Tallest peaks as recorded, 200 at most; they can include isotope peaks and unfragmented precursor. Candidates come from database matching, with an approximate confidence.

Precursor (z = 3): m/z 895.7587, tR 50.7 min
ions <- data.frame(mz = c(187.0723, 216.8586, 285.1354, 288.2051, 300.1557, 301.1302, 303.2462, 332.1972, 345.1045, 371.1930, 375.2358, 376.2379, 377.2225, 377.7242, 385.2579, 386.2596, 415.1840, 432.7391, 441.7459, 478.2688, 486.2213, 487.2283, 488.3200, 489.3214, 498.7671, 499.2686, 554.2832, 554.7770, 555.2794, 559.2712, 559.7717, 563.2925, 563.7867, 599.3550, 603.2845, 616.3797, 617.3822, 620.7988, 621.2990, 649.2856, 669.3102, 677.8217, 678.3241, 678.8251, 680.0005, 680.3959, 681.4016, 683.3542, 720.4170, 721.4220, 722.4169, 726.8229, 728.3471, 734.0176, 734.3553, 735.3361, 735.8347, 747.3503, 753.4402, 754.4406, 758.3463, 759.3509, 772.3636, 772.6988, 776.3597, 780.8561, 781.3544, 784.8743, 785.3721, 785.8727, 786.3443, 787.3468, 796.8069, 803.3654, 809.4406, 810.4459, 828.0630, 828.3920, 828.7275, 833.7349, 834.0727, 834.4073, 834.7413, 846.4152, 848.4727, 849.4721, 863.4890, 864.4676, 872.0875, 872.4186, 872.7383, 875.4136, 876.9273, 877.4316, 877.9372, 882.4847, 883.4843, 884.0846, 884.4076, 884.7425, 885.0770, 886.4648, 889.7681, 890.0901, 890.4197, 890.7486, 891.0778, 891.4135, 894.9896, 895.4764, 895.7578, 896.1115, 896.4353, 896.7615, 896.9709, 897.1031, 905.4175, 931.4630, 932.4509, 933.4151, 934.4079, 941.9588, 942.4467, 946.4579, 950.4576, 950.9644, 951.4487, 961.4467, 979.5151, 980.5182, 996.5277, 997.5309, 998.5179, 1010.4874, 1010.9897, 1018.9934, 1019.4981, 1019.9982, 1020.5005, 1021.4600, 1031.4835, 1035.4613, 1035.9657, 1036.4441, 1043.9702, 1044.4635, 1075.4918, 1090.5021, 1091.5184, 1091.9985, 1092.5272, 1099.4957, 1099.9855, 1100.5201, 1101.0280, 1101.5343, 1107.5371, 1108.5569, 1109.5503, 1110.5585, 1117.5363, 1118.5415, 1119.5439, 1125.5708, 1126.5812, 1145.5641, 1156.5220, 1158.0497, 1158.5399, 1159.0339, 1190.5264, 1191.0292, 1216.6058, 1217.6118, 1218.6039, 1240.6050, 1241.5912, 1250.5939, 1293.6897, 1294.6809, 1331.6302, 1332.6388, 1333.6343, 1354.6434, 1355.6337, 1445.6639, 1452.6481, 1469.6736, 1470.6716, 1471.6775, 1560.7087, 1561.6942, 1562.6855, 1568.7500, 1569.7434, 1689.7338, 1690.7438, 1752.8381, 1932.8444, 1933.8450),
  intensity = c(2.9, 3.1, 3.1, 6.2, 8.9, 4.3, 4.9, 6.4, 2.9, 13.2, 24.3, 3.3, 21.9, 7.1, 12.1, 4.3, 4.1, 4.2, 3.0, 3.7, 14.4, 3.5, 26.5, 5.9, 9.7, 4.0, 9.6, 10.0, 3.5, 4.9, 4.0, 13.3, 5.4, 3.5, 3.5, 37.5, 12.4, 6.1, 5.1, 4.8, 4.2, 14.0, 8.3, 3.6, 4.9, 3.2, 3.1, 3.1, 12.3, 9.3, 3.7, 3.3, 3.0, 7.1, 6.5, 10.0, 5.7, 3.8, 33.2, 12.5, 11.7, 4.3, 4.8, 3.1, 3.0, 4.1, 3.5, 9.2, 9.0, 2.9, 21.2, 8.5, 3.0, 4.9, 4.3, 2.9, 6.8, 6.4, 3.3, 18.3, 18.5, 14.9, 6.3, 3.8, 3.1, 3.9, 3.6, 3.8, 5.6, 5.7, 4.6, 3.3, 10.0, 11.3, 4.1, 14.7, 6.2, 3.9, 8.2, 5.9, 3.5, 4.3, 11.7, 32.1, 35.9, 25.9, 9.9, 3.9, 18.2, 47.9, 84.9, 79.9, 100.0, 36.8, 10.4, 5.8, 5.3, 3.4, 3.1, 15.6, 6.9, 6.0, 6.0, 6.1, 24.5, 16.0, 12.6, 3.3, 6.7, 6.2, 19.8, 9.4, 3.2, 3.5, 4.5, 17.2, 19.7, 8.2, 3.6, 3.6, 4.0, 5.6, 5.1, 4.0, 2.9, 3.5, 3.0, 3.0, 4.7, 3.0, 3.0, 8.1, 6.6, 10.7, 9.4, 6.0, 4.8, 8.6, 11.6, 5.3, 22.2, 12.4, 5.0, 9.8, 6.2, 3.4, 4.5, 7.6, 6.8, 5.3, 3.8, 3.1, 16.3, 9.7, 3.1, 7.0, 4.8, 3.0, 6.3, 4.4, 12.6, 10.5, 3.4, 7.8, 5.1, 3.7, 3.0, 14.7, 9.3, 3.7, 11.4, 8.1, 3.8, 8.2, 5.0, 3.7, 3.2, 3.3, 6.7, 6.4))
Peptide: ADK(prop)DYHFK(prop)VDNDENEHQLSLR (confidence 90%)
Mass error: +2.8 ppm | Matched intensity: 66% | Cleavages seen: 18 of 20 | From protein: Nucleophosmin (NPM1, P06748) | Protein's organism: Homo sapiens | Order not shown by the fragments: A1-D2, L20-R21
Peaks accounted for:
| m/z | ion |
|---|---|
| 187.0723 | b2 |
| 285.1354 | int(HF) |
| 288.2051 | y2 |
| 300.1557 | int(DK(prop)) |
| 301.1302 | int(YH) |
| 332.1972 | int(FK(prop)) |
| 345.1045 | int(DND) |
| 371.1930 | b3 |
| 375.2358 | y3 |
| 376.2379 | y3 M+1 |
| 377.2225 | y6(2+) |
| 377.7242 | y6(2+) M+1 |
| 415.1840 | int(DK(prop)D) |
| 432.7391 | y7-H2O(2+) |
| 441.7459 | y7(2+) |
| 486.2213 | b4 |
| 487.2283 | b4 M+1 |
| 488.3200 | y4 |
| 489.3214 | y4 M+1 |
| 498.7671 | y8(2+) |
| 499.2686 | y8(2+) M+1 |
| 554.2832 | y9-H2O(2+) |
| 554.7770 | y9-NH3(2+) |
| 555.2794 | y9-NH3(2+) M+1 |
| 559.2712 | b8(2+) |
| 559.7717 | b8(2+) M+1 |
| 563.2925 | y9(2+) |
| 599.3550 | y5-NH3 |
| 616.3797 | y5 |
| 617.3822 | y5 M+1 |
| 620.7988 | y10(2+) |
| 621.2990 | y10(2+) M+1 |
| 649.2856 | b5 |
| 669.3102 | y11-NH3(2+) |
| 677.8217 | y11(2+) |
| 678.3241 | y11(2+) M+1 |
| 678.8251 | y11(2+) M+2 |
| 726.8229 | y12-NH3(2+) |
| 735.3361 | y12(2+) |
| 735.8347 | y12(2+) M+1 |
| 753.4402 | y6 |
| 754.4406 | y6 M+1 |
| 758.3463 | a6 |
| 759.3509 | a6 M+1 |
| 772.3636 | y18(3+) |
| 772.6988 | y18(3+) M+1 |
| 776.3597 | y13-NH3(2+) |
| 780.8561 | b12(2+) |
| 781.3544 | b12(2+) M+1 |
| 784.8743 | y13(2+) |
| 785.3721 | y13(2+) M+1 |
| 785.8727 | y13(2+) M+2 |
| 786.3443 | b6 |
| 787.3468 | b6 M+1 |
| 833.7349 | y19(3+) |
| 834.0727 | y19(3+) M+1 |
| 834.4073 | y19(3+) M+2 |
| 834.7413 | y19(3+) M+3 |
| 864.4676 | y7-H2O |
| 876.9273 | y14(2+) |
| 877.4316 | y14(2+) M+1 |
| 877.9372 | y14(2+) M+2 |
| 882.4847 | y7 |
| 883.4843 | y7 M+1 |
| 889.7681 | p-H2O(3+) |
| 890.0901 | p-NH3(3+) |
| 890.4197 | p-NH3(3+) M+1 |
| 890.7486 | p-NH3(3+) M+2 |
| 891.0778 | p-NH3(3+) M+3 |
| 895.7578 | p(3+) |
| 905.4175 | a7 |
| 933.4151 | b7 |
| 941.9588 | y15-NH3(2+) |
| 950.4576 | y15(2+) |
| 950.9644 | y15(2+) M+1 |
| 979.5151 | y8-NH3 |
| 980.5182 | y8-NH3 M+1 |
| 996.5277 | y8 |
| 997.5309 | y8 M+1 |
| 1010.4874 | y16-NH3(2+) |
| 1010.9897 | y16-NH3(2+) M+1 |
| 1018.9934 | y16(2+) |
| 1019.4981 | y16(2+) M+1 |
| 1019.9982 | y16(2+) M+2 |
| 1020.5005 | y16(2+) M+3 |
| 1035.4613 | b16(2+) |
| 1035.9657 | b16(2+) M+1 |
| 1091.5184 | y17-H2O(2+) |
| 1091.9985 | y17-NH3(2+) |
| 1099.4957 | b17(2+) |
| 1100.5201 | y17(2+) |
| 1101.0280 | y17(2+) M+1 |
| 1101.5343 | y17(2+) M+2 |
| 1108.5569 | y9-NH3 |
| 1117.5363 | b8 |
| 1118.5415 | b8 M+1 |
| 1119.5439 | b8 M+2 |
| 1125.5708 | y9 |
| 1126.5812 | y9 M+1 |
| 1158.0497 | y18(2+) |
| 1190.5264 | b19-H2O(2+) |
| 1191.0292 | b19-H2O(2+) M+1 |
| 1216.6058 | b9 |
| 1217.6118 | b9 M+1 |
| 1240.6050 | y10 |
| 1241.5912 | y19-NH3(2+) |
| 1331.6302 | b10 |
| 1332.6388 | b10 M+1 |
| 1333.6343 | b10 M+2 |
| 1354.6434 | y11 |
| 1445.6639 | b11 |
| 1452.6481 | y12-NH3 |
| 1469.6736 | y12 |
| 1470.6716 | y12 M+1 |
| 1471.6775 | y12 M+2 |
| 1560.7087 | b12 |
| 1568.7500 | y13 |
| 1569.7434 | y13 M+1 |
| 1689.7338 | b13 |
| 1690.7438 | b13 M+1 |
| 1752.8381 | y14 |
| 1932.8444 | b15 |
| 1933.8450 | b15 M+1 |

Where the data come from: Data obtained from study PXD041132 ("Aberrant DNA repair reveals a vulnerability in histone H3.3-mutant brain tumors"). The biological material was derived from Homo sapiens. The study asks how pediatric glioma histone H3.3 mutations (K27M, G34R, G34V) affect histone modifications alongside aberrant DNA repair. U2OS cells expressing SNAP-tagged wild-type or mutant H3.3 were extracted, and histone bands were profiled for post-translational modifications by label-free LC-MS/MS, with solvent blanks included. Sample conditions: strain: U2OS; material: cells (histone gel bands from total extract). Digestion: trypsin. The spectra come from Q Exactive HF, and fragmentation was by HCD.